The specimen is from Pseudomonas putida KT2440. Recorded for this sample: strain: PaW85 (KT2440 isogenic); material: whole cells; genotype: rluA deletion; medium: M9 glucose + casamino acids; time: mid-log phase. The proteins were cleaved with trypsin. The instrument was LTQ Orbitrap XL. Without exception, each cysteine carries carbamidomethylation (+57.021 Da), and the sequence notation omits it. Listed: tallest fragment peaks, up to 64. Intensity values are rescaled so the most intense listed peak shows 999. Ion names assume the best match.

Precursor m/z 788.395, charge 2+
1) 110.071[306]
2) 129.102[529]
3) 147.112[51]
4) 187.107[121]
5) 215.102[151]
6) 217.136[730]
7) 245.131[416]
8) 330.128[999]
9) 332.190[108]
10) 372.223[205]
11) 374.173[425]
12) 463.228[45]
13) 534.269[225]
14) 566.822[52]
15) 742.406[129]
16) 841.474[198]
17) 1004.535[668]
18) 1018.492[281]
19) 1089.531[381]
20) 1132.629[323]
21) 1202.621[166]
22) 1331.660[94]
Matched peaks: 147.11: y_1 +K; 332.19: y_3 +GQ; 463.23: y_4 +M; 534.27: y_5 +A; 1018.49: y_9; 1089.53: y_10 +A; 1202.62: y_11 +L; 1331.66: y_12 +E; 245.13: b_2 +ML; 374.17: b_3 +E; 129.10: y_1-H2O; 217.14: a_2
Leading candidate: MLELANEQIAMGQK
How sure: 0.99
PTMs: none; Calculated monoisotopic mass: 1574.7796 Da; Intensity explained: 52%; Cleavages seen: 8 of 13; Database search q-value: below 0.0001; Protein match: phosphoenolpyruvate--protein phosphotransferase (fruB, Q88PQ5); Position in protein: 1-14; Taxon: Pseudomonas putida; Neutral mass: 1574.775 Da; Order taken from the database: M1-L2, N6-I9, G12-Q13
Probable co-eluting peptide: DVDIKYVLQEGPAK (2+, m/z 787.92): 215.10: b_2; 330.13: b_3; 372.22: y_4; 742.41: y_7; 841.47: y_8; 1004.54: y_9; 1132.63: y_10